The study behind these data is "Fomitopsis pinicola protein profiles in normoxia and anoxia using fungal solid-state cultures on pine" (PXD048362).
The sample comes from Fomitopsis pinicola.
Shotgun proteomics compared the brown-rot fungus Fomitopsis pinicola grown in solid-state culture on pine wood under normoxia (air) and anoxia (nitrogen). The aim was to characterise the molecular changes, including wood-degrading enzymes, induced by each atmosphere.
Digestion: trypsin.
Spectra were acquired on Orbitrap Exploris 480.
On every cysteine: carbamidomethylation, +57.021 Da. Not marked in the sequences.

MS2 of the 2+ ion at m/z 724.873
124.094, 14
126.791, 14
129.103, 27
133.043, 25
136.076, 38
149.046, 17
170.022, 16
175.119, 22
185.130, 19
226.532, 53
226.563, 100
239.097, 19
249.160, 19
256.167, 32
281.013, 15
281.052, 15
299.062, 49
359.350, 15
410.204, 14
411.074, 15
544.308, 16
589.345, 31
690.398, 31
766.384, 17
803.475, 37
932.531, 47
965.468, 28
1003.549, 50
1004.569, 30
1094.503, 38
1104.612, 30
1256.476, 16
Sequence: LAAVEAQLEGEYR (prob. 0.99)
Formula: C63H101N17O22; Monoisotopic mass: 1447.7307 Da; Share of listed intensity explained: 21%; Bonds covered: 6 of 12; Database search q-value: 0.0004; Neutral mass: 1447.731 Da; Residues whose order the peaks leave open: L1-A2, A6-Q7, L8-Y12
Fragment ions: 136.076 -> Y immonium | 175.119 -> y1 | 185.130 -> b2 | 256.167 -> b3 | 766.384 -> y6 | 965.468 -> y8 | 1094.503 -> y9